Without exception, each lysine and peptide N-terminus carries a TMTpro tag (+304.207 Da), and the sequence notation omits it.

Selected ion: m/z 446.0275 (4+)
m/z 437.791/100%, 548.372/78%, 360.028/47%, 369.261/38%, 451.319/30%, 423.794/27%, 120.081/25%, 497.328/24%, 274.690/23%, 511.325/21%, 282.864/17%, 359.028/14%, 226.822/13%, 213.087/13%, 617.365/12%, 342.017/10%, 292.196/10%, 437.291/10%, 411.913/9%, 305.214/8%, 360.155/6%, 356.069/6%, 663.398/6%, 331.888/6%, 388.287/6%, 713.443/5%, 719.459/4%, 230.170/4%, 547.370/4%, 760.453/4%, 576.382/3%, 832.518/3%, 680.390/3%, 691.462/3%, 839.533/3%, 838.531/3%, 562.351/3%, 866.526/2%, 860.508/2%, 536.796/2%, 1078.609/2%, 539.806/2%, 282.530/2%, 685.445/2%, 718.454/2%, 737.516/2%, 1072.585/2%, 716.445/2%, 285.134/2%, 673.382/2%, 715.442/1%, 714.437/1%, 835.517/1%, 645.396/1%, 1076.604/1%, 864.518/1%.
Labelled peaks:
mz,ion
437.791,b2(2+)
548.372,y2
369.261,b1(2+)
451.319,y1
120.081,imm(F)
274.690,y2(2+)
511.325,b3(2+)
213.087,int(PD)
617.365,b5(2+)
292.196,b2(3+)
411.913,b5(3+)
305.214,cleaved tag
360.155,int(FPD)
663.398,y3
760.453,y4
737.516,b1
285.134,int(HF)
Ranked matches:
* KHFPDPK - 99%
Molecular formula: C65[13C]21H136N14[15N]6O19
Calculated mass: 1780.0817 Da
Precursor mass error: -0.5 ppm
Bond coverage: 6 of 6
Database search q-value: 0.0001
From protein: Oligoribonuclease (Bd1346, Q6MNB4)
Position in protein: 89-95

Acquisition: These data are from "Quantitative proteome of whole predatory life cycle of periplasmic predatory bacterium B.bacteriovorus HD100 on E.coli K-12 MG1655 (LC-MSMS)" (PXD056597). Species of origin: Bdellovibrio bacteriovorus HD100. Sample details: strain: HD100 and K-12 MG1655; material: cell pellet; genotype: wild type; medium: Ca/HEPES buffer. The proteins had been digested by trypsin. Data were collected on Orbitrap Fusion Lumos.